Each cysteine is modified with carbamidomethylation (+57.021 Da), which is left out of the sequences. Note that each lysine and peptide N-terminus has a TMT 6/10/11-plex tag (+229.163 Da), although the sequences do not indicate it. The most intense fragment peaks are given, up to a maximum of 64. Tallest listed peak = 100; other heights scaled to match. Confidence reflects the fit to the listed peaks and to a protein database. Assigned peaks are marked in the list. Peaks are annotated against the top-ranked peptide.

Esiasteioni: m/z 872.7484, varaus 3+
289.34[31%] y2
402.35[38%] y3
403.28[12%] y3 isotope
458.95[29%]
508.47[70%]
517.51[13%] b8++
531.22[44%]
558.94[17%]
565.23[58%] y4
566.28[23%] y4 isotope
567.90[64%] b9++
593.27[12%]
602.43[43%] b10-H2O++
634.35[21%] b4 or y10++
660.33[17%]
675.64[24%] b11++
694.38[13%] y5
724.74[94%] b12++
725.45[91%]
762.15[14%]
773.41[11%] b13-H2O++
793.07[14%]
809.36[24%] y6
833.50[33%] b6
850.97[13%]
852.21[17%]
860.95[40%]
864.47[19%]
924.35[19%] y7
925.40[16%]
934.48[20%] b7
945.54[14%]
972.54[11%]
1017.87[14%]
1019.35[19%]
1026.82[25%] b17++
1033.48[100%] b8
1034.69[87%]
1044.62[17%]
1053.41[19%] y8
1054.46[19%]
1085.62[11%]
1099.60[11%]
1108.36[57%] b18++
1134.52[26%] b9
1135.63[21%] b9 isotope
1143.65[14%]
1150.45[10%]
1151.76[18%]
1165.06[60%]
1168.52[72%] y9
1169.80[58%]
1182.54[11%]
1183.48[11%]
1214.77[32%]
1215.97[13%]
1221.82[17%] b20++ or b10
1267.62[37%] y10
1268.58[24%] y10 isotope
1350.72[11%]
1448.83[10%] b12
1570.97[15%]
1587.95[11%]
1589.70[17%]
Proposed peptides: {"AFADQATVTSQVDEDDEYLNR": "99%"}
Modifications: only the fixed ones; Elemental formula: C108[13C]4H171N28[15N]O43; Matched intensity: 51%; Cleavages seen: 13 of 20; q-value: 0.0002; Protein match: SET and MYND domain-containing protein (PAPYR_5895, A0ABQ8UGG0); Organism: Paratrimastix pyriformis; Measured neutral mass: 2615.223 Da; Order taken from the database: A1-A6, S10-Q11, N20-R21

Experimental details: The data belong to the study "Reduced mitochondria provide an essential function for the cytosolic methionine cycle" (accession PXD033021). The material is from Paratrimastix pyriformis. The peptides come from proteins digested with trypsin. Spectra were recorded on Orbitrap Fusion using CID fragmentation. Low-resolution MS/MS; allow 0.5 m/z on fragment masses.